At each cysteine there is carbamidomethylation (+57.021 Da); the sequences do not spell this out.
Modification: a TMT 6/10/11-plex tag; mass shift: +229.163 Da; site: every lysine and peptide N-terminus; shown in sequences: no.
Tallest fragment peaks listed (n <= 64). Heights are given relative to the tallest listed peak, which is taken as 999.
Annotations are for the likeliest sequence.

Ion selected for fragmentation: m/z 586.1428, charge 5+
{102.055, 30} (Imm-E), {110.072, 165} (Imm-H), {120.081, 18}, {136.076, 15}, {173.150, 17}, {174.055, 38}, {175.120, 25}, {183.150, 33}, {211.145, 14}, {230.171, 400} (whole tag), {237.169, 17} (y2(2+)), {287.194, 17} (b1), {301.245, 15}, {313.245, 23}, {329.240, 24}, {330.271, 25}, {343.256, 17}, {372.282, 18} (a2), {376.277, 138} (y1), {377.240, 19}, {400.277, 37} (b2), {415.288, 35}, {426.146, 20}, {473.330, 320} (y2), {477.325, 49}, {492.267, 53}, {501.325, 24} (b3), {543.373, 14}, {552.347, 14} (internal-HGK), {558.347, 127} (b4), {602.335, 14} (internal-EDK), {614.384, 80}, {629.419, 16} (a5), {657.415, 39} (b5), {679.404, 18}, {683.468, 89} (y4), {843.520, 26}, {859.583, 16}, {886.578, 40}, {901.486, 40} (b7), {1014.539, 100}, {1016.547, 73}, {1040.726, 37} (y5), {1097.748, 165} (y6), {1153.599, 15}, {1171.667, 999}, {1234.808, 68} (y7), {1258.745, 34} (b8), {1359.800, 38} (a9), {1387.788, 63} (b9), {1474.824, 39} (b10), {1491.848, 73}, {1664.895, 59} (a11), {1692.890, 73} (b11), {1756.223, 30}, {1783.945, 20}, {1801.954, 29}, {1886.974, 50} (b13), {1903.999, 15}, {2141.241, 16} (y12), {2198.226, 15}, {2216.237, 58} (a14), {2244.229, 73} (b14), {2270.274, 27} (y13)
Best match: GITGVEDKESW[Dioxidation]HGKPLPK (90%)
Mods: dioxidation on W11
Theoretical neutral mass: 2925.6735 Da
Precursor mass error: +1.4 ppm
Share of listed intensity explained: 53%
From protein: Transketolase (TKT, P29401)

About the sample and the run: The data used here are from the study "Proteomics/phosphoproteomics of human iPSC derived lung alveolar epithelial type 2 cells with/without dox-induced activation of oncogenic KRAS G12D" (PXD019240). The sample was prepared from Homo sapiens. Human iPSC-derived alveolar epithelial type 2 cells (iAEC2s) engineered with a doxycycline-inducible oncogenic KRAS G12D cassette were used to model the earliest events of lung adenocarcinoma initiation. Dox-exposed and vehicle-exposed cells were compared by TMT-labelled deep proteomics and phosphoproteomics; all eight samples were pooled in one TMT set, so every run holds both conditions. Sample details: strain: iPSC line with NKX2-1 GFP and SFTPC tdTomato reporters; material: iPSC-derived alveolar epithelial type 2 cells; genotype: doxycycline-inducible KRAS G12D in AAVS1; extract: whole proteome; tmt mix: doxycycline vs vehicle. Peptides were generated by digestion with trypsin. Acquired on Q Exactive HF-X. Multiply charged fragments may be listed at their singly charged m/z, since the data were charge-deconvoluted.